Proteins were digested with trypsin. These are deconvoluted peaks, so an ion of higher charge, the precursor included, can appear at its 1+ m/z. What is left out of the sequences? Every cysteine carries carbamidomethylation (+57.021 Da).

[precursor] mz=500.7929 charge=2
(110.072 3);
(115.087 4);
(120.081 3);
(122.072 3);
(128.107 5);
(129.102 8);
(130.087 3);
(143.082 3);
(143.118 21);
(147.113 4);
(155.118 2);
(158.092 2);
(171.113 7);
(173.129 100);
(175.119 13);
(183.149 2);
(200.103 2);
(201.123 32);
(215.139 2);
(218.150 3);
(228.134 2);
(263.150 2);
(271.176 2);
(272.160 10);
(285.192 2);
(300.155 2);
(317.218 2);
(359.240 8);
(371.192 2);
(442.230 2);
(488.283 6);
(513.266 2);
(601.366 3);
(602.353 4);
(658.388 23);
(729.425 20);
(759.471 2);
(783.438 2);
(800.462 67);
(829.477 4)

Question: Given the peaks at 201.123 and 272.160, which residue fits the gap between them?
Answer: The gap is 71.037, which matches alanine (A), residue mass 71.037.

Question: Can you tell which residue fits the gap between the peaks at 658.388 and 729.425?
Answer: Peak-to-peak difference 71.037; matches alanine (A), residue mass 71.037.

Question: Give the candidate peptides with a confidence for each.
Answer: TVAAGLEALR (prob. 0.99)

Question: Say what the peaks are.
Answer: y1 (175.12), y3 (359.24), y4 (488.28), y5 (601.37), y6 (658.39), y7 (729.43), y8 (800.46), b2 (201.12), b3 (272.16), y1-NH3 (158.09), y2-NH3 (271.18), y8-NH3 (783.44), a2 (173.13), internal-AA-CO (115.09), internal-AA (143.08), internal-VA-CO (143.12), internal-VA (171.11), internal-AAG (200.10), internal-GLE (300.16), internal-AGLE (371.19)

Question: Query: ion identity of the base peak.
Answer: m/z 173.129 is due to a2, that is, the first 2 residues (TV), charge 1+, minus CO.

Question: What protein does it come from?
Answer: Kinesin light chain (LOC118267466, A0A9R0DNA2, Spodoptera frugiperda), residues 33 to 42 (other genes whose proteins hold it: 3).

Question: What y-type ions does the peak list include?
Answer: y1, y3, y4, y5, y6, y7 and y8.

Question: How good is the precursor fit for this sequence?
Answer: With a calculated m/z of 500.7929, the error comes to 0.0 ppm.